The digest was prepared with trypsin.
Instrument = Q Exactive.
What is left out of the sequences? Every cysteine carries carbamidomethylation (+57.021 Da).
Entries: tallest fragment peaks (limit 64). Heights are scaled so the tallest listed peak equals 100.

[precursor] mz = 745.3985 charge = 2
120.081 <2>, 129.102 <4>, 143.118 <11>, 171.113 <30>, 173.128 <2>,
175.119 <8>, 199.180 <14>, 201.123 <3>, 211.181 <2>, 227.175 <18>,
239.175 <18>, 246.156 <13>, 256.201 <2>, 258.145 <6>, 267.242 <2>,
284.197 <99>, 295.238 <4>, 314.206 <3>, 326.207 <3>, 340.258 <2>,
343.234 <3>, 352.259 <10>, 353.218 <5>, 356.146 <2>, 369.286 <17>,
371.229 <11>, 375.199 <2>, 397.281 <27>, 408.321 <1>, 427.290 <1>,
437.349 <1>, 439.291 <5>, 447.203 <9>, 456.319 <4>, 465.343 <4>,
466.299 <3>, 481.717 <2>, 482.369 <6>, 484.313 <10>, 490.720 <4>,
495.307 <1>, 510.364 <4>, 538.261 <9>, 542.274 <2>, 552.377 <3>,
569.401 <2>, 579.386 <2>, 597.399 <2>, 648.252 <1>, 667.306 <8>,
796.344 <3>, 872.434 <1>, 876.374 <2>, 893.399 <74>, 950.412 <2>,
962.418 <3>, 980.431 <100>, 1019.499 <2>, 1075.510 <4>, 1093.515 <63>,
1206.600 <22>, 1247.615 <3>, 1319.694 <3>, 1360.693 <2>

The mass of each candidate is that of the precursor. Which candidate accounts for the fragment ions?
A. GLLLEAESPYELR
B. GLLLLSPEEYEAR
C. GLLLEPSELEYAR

Best fit: B
Ion matches (b and y): 7 for A, 18 for B and 9 for C.

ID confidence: 99%
Explained peaks: 143.118 is a2; 171.113 is b2; 173.128 is LS-CO internal; 175.119 is y1; 199.180 is LL-CO internal; 201.123 is LS internal; 227.175 is LL internal; 246.156 is y2; 256.201 is a3; 284.197 is b3; 314.206 is LLS internal; 340.258 is LLL internal; 356.146 is PEE internal; 369.286 is a4; 375.199 is y3; 397.281 is b4; 427.290 is LLLS internal; 447.203 is y7(2+); 481.717 is y8-H2O(2+); 482.369 is a5; 490.720 is y8(2+); 510.364 is b5; 538.261 is y4; 569.401 is a6; 579.386 is b6-H2O; 597.399 is b6; 648.252 is PEEYE internal; 667.306 is y5; 796.344 is y6; 876.374 is y7-NH3; 893.399 is y7; 962.418 is y8-H2O; 980.431 is y8; 1075.510 is y9-H2O; 1093.515 is y9; 1206.600 is y10; 1319.694 is y11